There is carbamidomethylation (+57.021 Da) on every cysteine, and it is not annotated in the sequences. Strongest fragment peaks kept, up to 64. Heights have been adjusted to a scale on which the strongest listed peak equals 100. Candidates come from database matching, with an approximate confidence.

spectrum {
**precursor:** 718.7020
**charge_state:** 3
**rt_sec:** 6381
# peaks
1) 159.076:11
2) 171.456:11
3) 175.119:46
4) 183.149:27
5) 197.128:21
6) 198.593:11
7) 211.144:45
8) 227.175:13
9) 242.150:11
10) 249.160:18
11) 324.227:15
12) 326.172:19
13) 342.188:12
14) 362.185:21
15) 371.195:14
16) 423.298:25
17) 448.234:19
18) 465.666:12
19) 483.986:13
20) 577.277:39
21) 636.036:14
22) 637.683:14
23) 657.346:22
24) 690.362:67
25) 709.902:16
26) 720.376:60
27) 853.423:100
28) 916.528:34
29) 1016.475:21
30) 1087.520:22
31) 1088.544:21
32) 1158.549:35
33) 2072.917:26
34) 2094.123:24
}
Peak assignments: [(175.12, "y1 +R"), (448.23, "y3 +CI"), (577.28, "y4 +E"), (690.36, "y5 +I"), (853.42, "y6 +Y"), (1016.48, "y7 +Y"), (1087.52, "y8 +A"), (1158.55, "y9 +A"), (326.17, "int(PLD)")]
Match: AAPLDSIQSLAAYYIECIR
Probability: 90%
Alternative assignments: none found
Mods: only the fixed ones
Theoretical neutral mass: 2153.0827 Da
Precursor mass error: +0.7 ppm
Share of listed intensity explained: 42%
Cleavages seen: 8 of 18
Precursor neutral mass: 2153.084 Da
Order taken from the database: A1-L10, C17-I18

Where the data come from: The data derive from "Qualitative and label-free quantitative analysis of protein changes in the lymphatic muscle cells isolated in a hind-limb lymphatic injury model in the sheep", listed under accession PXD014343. Sample origin: Ovis aries. Sample conditions: material: primary lymphatic muscle cells (cultured); medium: DMEM high glucose with 10% fetal bovine serum; pooling: cells pooled from three sheep by leg of origin. The digesting enzyme was trypsin. Instrument used: Q Exactive.